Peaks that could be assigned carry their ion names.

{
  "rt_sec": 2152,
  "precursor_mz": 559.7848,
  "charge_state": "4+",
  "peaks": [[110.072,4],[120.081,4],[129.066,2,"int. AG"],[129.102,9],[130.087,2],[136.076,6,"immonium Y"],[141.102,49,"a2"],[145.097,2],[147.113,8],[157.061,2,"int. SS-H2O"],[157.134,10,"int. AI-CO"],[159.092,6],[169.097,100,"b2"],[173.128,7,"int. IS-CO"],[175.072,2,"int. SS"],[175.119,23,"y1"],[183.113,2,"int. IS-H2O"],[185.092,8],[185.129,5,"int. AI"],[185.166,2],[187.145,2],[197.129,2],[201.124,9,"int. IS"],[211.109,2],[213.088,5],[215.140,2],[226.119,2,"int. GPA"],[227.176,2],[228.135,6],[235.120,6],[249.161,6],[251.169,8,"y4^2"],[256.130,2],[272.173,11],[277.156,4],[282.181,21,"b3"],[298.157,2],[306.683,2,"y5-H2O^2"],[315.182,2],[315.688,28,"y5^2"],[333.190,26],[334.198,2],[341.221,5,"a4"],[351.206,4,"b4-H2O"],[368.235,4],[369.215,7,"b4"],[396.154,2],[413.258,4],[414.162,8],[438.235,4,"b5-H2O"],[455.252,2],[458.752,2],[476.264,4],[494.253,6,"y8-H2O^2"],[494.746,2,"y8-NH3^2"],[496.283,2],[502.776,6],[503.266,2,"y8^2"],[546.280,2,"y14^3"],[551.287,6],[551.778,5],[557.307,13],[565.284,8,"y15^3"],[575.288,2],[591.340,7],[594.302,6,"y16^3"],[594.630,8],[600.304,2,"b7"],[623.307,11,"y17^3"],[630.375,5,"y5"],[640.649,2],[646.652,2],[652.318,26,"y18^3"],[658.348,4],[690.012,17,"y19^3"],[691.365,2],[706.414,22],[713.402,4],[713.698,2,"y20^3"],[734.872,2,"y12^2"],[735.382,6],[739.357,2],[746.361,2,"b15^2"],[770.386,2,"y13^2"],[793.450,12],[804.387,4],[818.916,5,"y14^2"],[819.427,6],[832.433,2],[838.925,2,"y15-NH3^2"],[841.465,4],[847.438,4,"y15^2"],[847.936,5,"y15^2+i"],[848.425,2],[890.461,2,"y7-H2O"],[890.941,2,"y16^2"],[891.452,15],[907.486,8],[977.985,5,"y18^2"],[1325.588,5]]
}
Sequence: PAISSSGPAGSYRPYDEGLRR 99%
Modifications: none
Calculated mass: 2235.1032 Da
Cleavages seen: 14 of 20
Protein's organism: Homo sapiens
Residues whose order the peaks leave open: G10-R13, P14-Y15, G18-R20

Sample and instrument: Sample: Homo sapiens. Fragmentation: HCD.